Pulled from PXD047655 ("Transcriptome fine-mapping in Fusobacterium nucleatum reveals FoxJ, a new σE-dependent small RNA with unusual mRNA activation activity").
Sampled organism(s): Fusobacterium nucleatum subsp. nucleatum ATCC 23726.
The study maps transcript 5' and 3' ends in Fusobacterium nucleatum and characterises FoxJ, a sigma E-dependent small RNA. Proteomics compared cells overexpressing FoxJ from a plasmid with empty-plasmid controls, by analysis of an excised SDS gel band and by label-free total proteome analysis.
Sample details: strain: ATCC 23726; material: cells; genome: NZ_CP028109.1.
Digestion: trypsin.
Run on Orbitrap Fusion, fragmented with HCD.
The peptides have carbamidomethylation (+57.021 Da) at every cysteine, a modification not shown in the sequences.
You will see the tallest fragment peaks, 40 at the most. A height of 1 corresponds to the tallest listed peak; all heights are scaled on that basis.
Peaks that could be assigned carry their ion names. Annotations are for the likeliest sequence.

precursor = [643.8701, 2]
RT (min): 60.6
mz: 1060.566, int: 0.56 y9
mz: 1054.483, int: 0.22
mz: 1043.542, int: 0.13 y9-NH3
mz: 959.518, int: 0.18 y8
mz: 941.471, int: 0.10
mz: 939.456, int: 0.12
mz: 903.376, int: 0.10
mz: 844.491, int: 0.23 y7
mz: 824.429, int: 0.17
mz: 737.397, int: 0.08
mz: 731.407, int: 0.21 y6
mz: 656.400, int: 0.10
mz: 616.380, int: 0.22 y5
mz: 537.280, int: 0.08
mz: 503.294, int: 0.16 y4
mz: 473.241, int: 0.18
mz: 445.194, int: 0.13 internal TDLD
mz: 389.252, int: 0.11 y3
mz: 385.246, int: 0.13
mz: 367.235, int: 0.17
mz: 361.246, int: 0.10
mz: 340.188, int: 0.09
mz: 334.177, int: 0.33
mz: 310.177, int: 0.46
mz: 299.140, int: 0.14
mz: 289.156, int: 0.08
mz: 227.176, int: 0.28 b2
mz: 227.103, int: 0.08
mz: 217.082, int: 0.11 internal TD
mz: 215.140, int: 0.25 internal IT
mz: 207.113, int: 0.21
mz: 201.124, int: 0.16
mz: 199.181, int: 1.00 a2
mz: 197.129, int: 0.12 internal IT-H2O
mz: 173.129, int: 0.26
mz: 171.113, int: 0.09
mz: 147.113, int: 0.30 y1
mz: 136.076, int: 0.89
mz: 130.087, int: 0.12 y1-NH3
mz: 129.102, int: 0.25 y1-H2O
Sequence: IITDLDLNNKK
Est. probability: 50%
Other contenders: LITDLDLNNKK (50%)
The I/L forms fit the peaks equally well.
Likely interfering peptide: AYDDSSLAQYR/2 at m/z 644.79, with y4 537.280, y6 737.397, y7 824.429, y8 939.456, y9 1054.483